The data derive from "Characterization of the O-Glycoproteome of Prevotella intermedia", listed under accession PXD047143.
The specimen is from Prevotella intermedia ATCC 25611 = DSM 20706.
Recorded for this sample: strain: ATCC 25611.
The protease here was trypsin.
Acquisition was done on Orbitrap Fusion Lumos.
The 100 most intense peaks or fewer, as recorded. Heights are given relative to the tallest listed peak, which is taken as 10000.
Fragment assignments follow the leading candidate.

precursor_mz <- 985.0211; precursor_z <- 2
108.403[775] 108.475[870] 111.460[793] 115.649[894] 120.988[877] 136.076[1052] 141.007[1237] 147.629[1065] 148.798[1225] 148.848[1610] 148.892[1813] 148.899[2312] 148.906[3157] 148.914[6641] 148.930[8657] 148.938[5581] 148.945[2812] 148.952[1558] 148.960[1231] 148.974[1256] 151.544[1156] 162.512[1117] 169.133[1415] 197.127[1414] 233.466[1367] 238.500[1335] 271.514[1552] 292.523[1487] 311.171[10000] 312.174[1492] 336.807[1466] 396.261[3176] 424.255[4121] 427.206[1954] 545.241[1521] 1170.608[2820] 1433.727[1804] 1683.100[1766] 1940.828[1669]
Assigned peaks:
y10	1170.608
b2	197.127
b3	311.171
b4	424.255
a2	169.133
a4	396.261
b3 iso1	312.174
Plausible peptides:
- [+26.0157]-GLNLIFDPNKQLENAEK: toss-up, 40%